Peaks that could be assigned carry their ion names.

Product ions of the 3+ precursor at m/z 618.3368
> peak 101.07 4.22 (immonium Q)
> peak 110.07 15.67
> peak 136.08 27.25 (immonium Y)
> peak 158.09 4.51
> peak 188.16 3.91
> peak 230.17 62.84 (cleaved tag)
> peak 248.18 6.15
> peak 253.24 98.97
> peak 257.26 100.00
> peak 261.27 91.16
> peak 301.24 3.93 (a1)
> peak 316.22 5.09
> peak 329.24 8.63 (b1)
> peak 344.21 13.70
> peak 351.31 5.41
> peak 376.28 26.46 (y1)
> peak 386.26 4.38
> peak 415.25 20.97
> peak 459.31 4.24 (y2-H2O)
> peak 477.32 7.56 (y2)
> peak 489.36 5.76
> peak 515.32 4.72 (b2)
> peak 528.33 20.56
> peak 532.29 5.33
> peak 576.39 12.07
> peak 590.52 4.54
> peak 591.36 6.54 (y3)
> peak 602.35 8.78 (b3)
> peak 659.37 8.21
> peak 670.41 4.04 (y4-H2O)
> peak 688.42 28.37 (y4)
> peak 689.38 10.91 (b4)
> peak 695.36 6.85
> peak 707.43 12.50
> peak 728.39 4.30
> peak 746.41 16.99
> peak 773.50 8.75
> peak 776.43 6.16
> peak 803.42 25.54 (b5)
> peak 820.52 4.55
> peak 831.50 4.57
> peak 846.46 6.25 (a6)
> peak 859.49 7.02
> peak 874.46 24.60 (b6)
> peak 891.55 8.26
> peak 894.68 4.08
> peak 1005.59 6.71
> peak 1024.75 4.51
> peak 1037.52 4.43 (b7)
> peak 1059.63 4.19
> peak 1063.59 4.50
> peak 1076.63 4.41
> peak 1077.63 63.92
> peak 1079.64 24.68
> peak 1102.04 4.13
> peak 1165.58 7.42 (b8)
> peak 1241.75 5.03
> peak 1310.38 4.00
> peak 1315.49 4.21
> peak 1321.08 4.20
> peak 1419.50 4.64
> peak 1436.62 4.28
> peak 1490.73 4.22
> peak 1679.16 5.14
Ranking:
1. [+229.1629]-VWSSNAYQPNTK[+229.1629], probability 0.99
Mods: a TMT 6/10/11-plex tag on the N-terminus and a TMT 6/10/11-plex tag on K12
Error: +0.0 ppm
Share of listed intensity explained: 29%
Bond coverage: 11 of 11
Source protein: Uncharacterized protein (MGAL_10B009204, A0A8B6ENC1)

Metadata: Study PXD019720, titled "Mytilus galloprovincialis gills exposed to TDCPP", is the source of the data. Species sampled: Mytilus galloprovincialis. The sample: run type: fraction series; material: gills; mixed conditions: control, solvent control (acetone) and TDCPP 10 µg/L at 7 and 28 days; extract: high pH reversed-phase peptide fraction; fraction: fraction 7. Protein digestion was performed with trypsin. Mass spectrometer: LTQ Orbitrap Elite.